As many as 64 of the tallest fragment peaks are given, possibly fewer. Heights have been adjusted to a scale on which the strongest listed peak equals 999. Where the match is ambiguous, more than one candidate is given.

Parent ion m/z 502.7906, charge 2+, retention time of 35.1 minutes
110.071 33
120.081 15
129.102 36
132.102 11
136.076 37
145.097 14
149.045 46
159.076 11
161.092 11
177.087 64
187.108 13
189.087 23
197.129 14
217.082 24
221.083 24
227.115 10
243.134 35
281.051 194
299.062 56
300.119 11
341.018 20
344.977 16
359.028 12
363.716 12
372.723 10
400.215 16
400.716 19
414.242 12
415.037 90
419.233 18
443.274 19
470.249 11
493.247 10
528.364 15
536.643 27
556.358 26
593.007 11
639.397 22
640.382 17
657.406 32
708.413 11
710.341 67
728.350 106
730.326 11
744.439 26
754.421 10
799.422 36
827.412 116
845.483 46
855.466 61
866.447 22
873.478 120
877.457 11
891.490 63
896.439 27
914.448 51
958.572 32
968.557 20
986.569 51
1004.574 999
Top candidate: SRAKITSEL
Est. probability: 90%
Chemical formula: C42H77N13O15 | Error: +0.4 ppm | Share of listed intensity explained: 49% | Bonds covered: 5 of 8
Explained peaks:
110.071 33 n/a
120.081 15 n/a
129.102 36 n/a
132.102 11 y_1
136.076 37 n/a
145.097 14 n/a
149.045 46 n/a
159.076 11 n/a
161.092 11 n/a
177.087 64 n/a
187.108 13 n/a
189.087 23 n/a
197.129 14 n/a
217.082 24 n/a
221.083 24 n/a
227.115 10 b_2-NH3
243.134 35 y_2-H2O
281.051 194 n/a
299.062 56 n/a
300.119 11 n/a
341.018 20 n/a
344.977 16 n/a
359.028 12 n/a
363.716 12 b_7-H2O^2
372.723 10 b_7^2
400.215 16 n/a
400.716 19 n/a
414.242 12 n/a
415.037 90 n/a
419.233 18 n/a
443.274 19 b_4
470.249 11 n/a
493.247 10 n/a
528.364 15 a_5
536.643 27 n/a
556.358 26 b_5
593.007 11 n/a
639.397 22 b_6-H2O
640.382 17 b_6-NH3
657.406 32 b_6
708.413 11 n/a
710.341 67 n/a
728.350 106 n/a
730.326 11 n/a
744.439 26 b_7
754.421 10 n/a
799.422 36 n/a
827.412 116 n/a
845.483 46 a_8
855.466 61 b_8-H2O
866.447 22 n/a
873.478 120 b_8
877.457 11 n/a
891.490 63 n/a
896.439 27 n/a
914.448 51 n/a
958.572 32 n/a
968.557 20 n/a
986.569 51 n/a
1004.574 999 precursor

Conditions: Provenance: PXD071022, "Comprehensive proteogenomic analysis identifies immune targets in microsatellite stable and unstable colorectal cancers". This sample is of Homo sapiens origin. The experiment did not involve protease digestion of the sample. Instrument used: Orbitrap Ascend.